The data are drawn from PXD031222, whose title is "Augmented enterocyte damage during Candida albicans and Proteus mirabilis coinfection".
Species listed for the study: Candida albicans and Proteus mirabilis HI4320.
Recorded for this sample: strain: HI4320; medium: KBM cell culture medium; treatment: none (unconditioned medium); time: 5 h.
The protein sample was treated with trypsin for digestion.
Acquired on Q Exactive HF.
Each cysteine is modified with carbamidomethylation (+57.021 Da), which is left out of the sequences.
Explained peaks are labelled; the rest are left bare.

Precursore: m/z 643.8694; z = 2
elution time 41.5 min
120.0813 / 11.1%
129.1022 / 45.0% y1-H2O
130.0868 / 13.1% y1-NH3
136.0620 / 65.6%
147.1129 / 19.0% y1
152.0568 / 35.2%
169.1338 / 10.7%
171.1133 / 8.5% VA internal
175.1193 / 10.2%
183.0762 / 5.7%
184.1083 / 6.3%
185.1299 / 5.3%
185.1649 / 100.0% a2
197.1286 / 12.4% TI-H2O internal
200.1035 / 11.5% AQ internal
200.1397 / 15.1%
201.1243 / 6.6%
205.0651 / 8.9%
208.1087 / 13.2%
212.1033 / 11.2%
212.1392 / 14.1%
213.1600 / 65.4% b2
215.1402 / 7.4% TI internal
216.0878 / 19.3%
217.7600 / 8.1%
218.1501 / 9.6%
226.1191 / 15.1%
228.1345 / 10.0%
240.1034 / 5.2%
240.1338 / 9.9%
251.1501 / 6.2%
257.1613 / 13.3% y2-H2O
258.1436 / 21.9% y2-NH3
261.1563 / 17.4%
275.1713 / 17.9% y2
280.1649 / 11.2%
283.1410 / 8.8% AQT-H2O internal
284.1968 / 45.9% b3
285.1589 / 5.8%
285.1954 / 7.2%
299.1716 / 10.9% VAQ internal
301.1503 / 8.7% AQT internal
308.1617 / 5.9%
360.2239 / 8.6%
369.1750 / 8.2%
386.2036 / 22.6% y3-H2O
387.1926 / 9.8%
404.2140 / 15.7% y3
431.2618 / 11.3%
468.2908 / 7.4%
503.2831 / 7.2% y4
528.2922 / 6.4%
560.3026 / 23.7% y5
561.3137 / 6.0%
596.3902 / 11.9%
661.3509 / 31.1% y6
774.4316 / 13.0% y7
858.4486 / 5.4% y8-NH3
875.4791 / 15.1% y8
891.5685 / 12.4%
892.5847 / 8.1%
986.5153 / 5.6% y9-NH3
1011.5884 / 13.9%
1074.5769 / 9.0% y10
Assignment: IVAQTITGVEQK
Match confidence: secure, 99%
Mods: none; Explained intensity: 55%; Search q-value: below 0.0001; Protein match: Glutamate synthase [NADPH] large chain (gltB, B4EXM7); Location: 1216-1227; Species: Proteus mirabilis; Measured neutral mass: 1285.724 Da; Stretches of unproven order: I1-V2